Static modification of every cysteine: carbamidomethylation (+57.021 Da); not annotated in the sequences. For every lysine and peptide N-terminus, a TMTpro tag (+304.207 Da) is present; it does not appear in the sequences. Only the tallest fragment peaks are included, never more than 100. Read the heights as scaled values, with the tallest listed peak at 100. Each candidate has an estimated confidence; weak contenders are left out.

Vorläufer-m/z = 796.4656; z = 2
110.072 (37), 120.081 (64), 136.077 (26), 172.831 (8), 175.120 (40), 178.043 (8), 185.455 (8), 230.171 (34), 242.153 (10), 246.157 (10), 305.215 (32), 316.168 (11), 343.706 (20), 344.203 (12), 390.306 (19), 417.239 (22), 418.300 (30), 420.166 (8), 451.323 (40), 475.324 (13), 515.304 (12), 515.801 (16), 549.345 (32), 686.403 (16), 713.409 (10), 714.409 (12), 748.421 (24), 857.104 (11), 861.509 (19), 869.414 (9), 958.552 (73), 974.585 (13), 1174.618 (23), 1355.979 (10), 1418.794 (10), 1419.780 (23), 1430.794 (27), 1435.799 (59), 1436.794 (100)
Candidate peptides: {"ITDNLLQLMAR": "very high"}
Mods: only the fixed ones; Calculated monoisotopic mass: 1590.9088 Da; Precursor error: +4.9 ppm; Explained intensity: 32%; Backbone bonds with an ion: 7 of 10; Organism: Mus musculus; Precursor neutral mass: 1590.917 Da
Labelled peaks:
ion	m/z
y1	175.12
y2	246.16
intact tag	305.22
int. LMA	316.17
a1	390.31
b1	418.30
y6-NH3	714.41
b4	748.42
b5	861.51
y8	958.55
b6	974.59
y10	1174.62

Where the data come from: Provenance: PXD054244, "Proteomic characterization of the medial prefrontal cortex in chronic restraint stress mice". Biological source: Mus musculus. Chronic restraint stress was used to model depression in mice, and proteins of the medial prefrontal cortex were compared between stressed and control mice by TMT-labelled quantitative proteomics. Differential proteins were analysed for functional enrichment, pointing to synaptic function, autophagy and Wnt2b/beta-catenin signalling. The sample: material: medial prefrontal cortex. Digestion of the proteins employed trypsin. Which instrument? Orbitrap Fusion Lumos.